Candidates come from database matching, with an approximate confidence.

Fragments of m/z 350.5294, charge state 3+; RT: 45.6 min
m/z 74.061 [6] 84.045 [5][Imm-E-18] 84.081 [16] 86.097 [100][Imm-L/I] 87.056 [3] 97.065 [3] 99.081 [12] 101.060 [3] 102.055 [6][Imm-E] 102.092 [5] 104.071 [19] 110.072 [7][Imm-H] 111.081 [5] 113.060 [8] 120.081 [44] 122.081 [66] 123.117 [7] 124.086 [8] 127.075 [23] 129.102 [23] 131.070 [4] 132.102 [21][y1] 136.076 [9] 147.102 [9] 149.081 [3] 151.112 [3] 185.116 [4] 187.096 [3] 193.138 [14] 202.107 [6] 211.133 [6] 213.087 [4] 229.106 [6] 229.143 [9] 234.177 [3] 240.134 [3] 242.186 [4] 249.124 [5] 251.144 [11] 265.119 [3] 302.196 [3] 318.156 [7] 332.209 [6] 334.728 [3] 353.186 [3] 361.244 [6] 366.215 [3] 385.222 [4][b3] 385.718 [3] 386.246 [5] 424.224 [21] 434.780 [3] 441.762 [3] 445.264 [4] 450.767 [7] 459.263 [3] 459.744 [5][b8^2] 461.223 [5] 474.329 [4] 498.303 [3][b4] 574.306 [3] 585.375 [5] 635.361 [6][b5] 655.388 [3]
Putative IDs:
* LDRLHPEGL | 30%
* RELVHPDAL | 25%
Another sequence also explains some of the peaks.

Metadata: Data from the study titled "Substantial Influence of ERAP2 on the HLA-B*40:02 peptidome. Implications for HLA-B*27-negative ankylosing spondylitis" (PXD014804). The sample was taken from Homo sapiens. Conditions of this sample: strain: HMy2.C1R transfected with HLA-B*40:02; material: B lymphoblastoid cells; extract: HLA class I-bound peptides (W6/32 immunoaffinity, acid elution). A protease was not used on the sample before the peptides were measured. The fragmentation method was HCD, and the measurements were made on Q Exactive.